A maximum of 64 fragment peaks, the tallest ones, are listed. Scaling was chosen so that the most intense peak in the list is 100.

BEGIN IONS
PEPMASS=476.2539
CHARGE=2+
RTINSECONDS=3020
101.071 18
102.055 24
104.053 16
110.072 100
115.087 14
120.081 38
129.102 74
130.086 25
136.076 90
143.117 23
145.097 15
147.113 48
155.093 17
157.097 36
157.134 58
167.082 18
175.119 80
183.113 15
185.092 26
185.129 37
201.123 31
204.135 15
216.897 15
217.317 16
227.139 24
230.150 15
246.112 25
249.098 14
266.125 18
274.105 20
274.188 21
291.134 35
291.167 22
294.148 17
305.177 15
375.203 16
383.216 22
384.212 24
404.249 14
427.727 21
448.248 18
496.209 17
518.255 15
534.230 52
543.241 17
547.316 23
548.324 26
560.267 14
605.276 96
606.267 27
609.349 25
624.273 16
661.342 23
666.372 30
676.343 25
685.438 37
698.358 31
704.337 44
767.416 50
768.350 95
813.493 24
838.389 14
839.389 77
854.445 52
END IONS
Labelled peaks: 175.119 y(1) +R | 609.349 y(5) | 305.177 y(5)²⁺ | 666.372 y(6) +G | 767.416 y(7) +T | 384.212 y(7)²⁺ | 854.445 y(8) +S | 427.727 y(8)²⁺ | 185.092 b(2) +PS | 375.203 y(7)-H2O²⁺ | 167.082 b(2)-H2O | 157.097 a(2) | 110.072 imm. H
Candidates:
#1 PSTGPHSLR	high
Formula: C40H66N14O13 | Monoisotopic mass: 950.4934 Da | Intensity explained: 24% | Source protein: Sorting nexin-30 (SNX30, Q5VWJ9) | Protein positions: 10-18 | Peptide ends: one end was not made by the enzyme | Order not fixed by the main ion series: P5-L8

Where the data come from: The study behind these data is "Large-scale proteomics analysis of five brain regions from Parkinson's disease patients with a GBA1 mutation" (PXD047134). The sample was prepared from Homo sapiens. Experimental condition: material: brain tissue; clinical group: control. Proteolysis: trypsin. The instrument was Q Exactive HF, and the fragmentation method was HCD.